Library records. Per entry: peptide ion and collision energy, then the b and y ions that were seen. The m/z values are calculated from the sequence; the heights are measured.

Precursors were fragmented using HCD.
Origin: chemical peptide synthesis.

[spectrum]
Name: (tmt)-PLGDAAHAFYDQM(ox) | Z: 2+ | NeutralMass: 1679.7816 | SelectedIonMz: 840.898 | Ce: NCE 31
#m/e,Relative,Ion
166.0532,10,y1
294.1118,15,y2
409.1388,12,y3
440.3070,6,b2
446.2479,71,b7++
481.7665,100,b8++
497.3285,2,b3
555.3007,58,b9++
572.2021,10,y4
612.3555,25,b4
636.8323,18,b10++
683.3926,16,b5
694.3458,63,b11++
719.2705,5,y5
754.4297,52,b6
758.3751,23,b12++
790.3076,3,y6
891.4886,30,b7
927.3665,3,y7
962.5257,20,b8
1069.4408,1,y9
1109.5941,11,b9
1272.6575,1,b10
1387.6843,3,b11

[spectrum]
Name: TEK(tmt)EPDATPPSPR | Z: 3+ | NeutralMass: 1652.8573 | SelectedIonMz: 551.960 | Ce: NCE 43
#m/e,Relative,Ion
175.1190,13,y1
228.6319,6,y4++
231.0975,13,b2
272.1717,10,y2
277.1583,18,y5++
294.6814,7,b3++
359.2037,7,y3
456.2565,50,y4
553.3093,100,y5
588.3555,27,b3
654.3569,14,y6
712.3907,4,y11++
717.3980,24,b4
725.3940,25,y7
840.4210,12,y8
929.4777,6,b6
937.4738,15,y9
1000.5148,2,b7

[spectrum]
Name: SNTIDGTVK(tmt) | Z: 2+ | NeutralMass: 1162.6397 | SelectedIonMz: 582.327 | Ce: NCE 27
#m/e,Relative,Ion
202.0822,24,b2
303.1299,43,b3
376.2757,60,y1
416.2140,8,b4
475.3441,36,y2
481.7896,4,y7++
531.2409,10,b5
576.3918,17,y3
633.4133,48,y4
748.4402,100,y5
861.5243,16,y6
962.5720,6,y7

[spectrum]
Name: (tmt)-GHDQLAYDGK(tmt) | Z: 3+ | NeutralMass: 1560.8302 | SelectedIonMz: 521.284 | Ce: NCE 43
#m/e,Relative,Ion
212.6289,24,b2++
270.1424,32,b3++
287.1917,7,b1
334.1717,100,b4++
376.2757,8,y1
390.7137,7,b5++
424.2506,21,b2
433.2972,57,y2
539.2775,63,b3
548.3242,31,y3
667.3361,21,b4
711.3875,17,y4
780.4202,3,b5
782.4246,10,y5
851.4573,2,b6
895.5087,1,y6

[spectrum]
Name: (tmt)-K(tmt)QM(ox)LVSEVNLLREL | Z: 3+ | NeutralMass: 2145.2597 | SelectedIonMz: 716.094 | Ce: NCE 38
#m/e,Relative,Ion
132.1019,6,y1
294.2177,42,b1++
358.2470,72,b2++
417.2456,22,y3
431.7647,39,b3++
488.3067,52,b4++
530.3297,28,y4
537.8409,36,b5++
581.3569,22,b6++
587.4281,30,b1
642.8797,5,y11++
643.4138,19,y5
645.8782,55,b7++
715.4867,100,b2
752.4339,62,b9++
757.4567,44,y6
808.9760,9,b10++
856.5251,52,y7
985.5677,33,y8
1072.5997,94,y9
1171.6681,53,y10
1284.7522,20,y11

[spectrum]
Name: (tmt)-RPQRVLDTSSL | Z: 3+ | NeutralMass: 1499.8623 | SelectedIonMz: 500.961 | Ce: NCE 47
#m/e,Relative,Ion
132.1019,100,y1
193.6393,14,b1++
219.1339,37,y2
242.1657,3,b2++
306.1950,3,b3++
384.2455,28,b4++
386.2713,26,b1
433.7797,13,b5++
483.3241,8,b2
490.3218,17,b6++
547.8352,46,b7++
598.3591,6,b8++
611.3827,13,b3
641.8751,3,b9++

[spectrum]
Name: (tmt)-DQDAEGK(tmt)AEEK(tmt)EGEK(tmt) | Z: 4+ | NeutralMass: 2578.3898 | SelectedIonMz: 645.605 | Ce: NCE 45
#m/e,Relative,Ion
345.1971,80,b1
346.1948,9,y4++
376.2757,53,y1
473.2557,16,b2
505.3183,8,y2
524.8238,12,y5++
562.3398,47,y3
588.2827,100,b3
598.0189,9,y10+++
601.8245,8,b7++
637.3431,7,b8++
653.8664,5,y7++
659.3198,21,b4
664.7120,22,y12+++
673.3597,11,b12+++
689.3849,10,y8++
691.3824,21,y4
701.8644,9,b9++
745.7406,5,y14+++
766.3857,6,b10++
788.3624,22,b5
845.3839,6,b6

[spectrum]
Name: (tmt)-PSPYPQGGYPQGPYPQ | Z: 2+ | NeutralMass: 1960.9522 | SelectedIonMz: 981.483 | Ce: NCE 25
#m/e,Relative,Ion
147.0764,5,y1
244.1292,100,y2
407.1925,3,y3
414.2550,4,b2
504.2453,7,y4
561.2667,18,y5
674.3711,15,b4
786.3781,41,y7
899.4824,5,b6
949.4414,2,y8
956.5039,2,b7
1013.5254,7,b8
1176.5887,61,b9
1273.6415,1,b10
1288.5957,3,y12
1401.7001,18,b11
1458.7214,9,b12
1718.8376,13,b14

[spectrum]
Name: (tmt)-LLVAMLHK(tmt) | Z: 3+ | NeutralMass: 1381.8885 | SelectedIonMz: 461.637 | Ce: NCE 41
#m/e,Relative,Ion
257.1710,49,y2++
313.7130,3,y3++
343.2543,39,b1
376.2757,86,y1
456.3383,70,b2
513.3347,53,y2
555.4067,81,b3
626.4438,100,b4
757.4844,22,b5
828.4963,2,y5
870.5684,2,b6